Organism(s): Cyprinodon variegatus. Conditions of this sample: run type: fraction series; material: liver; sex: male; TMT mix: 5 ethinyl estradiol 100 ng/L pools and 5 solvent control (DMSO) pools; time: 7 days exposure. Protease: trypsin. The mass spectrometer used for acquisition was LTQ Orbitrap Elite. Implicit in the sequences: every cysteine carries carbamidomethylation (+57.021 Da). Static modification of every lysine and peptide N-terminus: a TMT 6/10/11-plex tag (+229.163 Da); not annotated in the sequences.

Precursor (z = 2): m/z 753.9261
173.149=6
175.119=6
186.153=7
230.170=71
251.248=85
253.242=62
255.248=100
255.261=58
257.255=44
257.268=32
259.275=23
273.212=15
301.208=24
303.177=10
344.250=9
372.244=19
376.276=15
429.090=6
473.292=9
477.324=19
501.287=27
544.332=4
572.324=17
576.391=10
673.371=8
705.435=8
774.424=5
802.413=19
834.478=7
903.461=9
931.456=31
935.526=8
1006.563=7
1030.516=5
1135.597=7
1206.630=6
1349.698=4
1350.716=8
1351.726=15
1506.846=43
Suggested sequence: AAEATEEVTK
Probability: 99%
Also possible: nothing close
Modified residues: only the fixed ones | Mass error: +2.2 ppm | Intensity explained: 46% | Backbone bonds with an ion: 9 of 9 | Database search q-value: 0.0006 | Measured neutral mass: 1505.838 Da | Order taken from the database: none
Matched peaks:
173.149=6 "?"
175.119=6 "?"
186.153=7 "?"
230.170=71 "whole tag"
251.248=85 "?"
253.242=62 "?"
255.248=100 "?"
255.261=58 "?"
257.255=44 "?"
257.268=32 "?"
259.275=23 "?"
273.212=15 "a1"
301.208=24 "b1"
303.177=10 "?"
344.250=9 "a2"
372.244=19 "b2"
376.276=15 "y1"
429.090=6 "?"
473.292=9 "a3"
477.324=19 "y2"
501.287=27 "b3"
544.332=4 "a4"
572.324=17 "b4"
576.391=10 "y3"
673.371=8 "b5"
705.435=8 "y4"
774.424=5 "a6"
802.413=19 "b6"
834.478=7 "y5"
903.461=9 "a7"
931.456=31 "b7"
935.526=8 "y6"
1006.563=7 "y7"
1030.516=5 "b8"
1135.597=7 "y8"
1206.630=6 "y9"
1349.698=4 "?"
1350.716=8 "?"
1351.726=15 "?"
1506.846=43 "p"